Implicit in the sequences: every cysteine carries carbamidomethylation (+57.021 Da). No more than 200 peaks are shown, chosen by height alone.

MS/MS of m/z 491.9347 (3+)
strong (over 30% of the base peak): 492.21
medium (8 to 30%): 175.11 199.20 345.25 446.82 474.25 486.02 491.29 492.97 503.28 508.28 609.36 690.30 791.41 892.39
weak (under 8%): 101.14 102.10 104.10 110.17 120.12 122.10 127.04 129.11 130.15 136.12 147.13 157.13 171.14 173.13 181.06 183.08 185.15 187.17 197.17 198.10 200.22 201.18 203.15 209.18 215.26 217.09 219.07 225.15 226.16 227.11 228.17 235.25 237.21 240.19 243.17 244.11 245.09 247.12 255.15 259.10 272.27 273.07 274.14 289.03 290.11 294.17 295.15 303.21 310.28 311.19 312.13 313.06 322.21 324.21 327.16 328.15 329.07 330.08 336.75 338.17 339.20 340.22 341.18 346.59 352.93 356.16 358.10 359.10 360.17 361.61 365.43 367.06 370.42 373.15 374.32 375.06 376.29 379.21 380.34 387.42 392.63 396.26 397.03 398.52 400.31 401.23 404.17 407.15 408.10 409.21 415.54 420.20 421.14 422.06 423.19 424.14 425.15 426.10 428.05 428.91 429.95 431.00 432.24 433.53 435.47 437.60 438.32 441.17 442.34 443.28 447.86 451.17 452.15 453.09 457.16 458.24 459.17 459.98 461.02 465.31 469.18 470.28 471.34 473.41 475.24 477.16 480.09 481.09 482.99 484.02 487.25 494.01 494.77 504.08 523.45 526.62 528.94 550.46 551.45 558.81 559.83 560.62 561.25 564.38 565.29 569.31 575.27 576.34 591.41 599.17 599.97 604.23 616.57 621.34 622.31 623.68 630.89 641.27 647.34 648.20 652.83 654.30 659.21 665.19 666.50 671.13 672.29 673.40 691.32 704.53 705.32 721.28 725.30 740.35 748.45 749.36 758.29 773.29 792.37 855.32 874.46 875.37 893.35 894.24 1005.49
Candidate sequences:
* QNIIITTEEEKR: high
Modified residues: none; Formula: C62H108N18O23; Calculated mass: 1472.7835 Da; Matched intensity: 24%; Bonds covered: 10 of 11; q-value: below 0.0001; Protein match: RNA helicase (Ddx43, D3Z6P9); Location: 461-472; Organism: Mus musculus; Order taken from the database: Q1-N2
Fragment assignments: 446.82 y7^2+; 486.02 parent-H2O^3+; 892.39 y7; 503.28 y8^2+; 791.41 y6; 175.11 y1; 690.30 y5; 561.25 y4; 893.35 y7 13C; 559.83 y9^2+; 396.26 y6^2+; 792.37 y6 13C; 432.24 y3; 303.21 y2; 243.17 b2; 469.18 b4; 616.57 y10^2+; 672.29 y5-H2O; 691.32 y5 13C; 338.17 b3-H2O; 356.16 b3; 1005.49 y8; 328.15 a3

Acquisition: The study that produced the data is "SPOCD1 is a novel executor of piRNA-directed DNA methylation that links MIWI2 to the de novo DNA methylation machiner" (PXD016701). This one is from Mus musculus. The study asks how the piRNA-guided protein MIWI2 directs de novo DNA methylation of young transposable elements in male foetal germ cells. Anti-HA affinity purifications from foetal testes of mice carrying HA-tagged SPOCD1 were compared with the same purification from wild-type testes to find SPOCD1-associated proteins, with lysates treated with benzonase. Conditions of this sample: material: foetal testis; time: embryonic day 16.5; genotype: wild type; treatment: benzonase; extract: anti-HA immunoprecipitation. The peptides come from proteins digested with trypsin. The peptide ions were fragmented by HCD; the mass spectrometer was Orbitrap Fusion Lumos. Fragment tolerance: 0.5 m/z.